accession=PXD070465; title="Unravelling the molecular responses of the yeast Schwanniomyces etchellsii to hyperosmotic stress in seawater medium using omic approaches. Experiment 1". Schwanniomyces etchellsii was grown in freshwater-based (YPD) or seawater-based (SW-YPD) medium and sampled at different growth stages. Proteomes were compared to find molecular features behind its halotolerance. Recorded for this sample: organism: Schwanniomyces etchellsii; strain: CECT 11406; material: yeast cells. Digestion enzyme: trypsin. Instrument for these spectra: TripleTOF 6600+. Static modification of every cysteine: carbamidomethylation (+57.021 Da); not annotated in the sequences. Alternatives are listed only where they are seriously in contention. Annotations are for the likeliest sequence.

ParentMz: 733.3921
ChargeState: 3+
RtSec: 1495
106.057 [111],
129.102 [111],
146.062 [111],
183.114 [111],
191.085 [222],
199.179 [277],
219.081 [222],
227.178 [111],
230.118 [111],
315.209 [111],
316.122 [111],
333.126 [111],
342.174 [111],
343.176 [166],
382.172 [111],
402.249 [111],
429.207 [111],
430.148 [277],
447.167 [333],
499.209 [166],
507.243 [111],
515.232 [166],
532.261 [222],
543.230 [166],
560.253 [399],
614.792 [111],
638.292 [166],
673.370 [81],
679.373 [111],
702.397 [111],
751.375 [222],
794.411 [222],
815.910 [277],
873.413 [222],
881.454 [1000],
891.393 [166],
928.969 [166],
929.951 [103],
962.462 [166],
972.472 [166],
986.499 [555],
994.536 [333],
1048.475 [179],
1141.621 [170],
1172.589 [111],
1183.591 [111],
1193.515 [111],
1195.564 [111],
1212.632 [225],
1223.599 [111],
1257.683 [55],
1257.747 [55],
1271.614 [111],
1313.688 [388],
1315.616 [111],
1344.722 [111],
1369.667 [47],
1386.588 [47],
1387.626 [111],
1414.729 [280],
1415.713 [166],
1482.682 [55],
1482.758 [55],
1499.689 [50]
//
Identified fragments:
751.375	y14++
815.910	y15++ +E
873.413	y16++ +D
929.951	y17++ +L
986.499	y18++ +I
227.178	b2 +II
199.179	a2
Top hit: IIILDEADSMTPGAQQALRR [fairly high]
Molecular formula: C93H160N28O31S | Bonds covered: 5 of 19 | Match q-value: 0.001 | Measured neutral mass: 2197.154 Da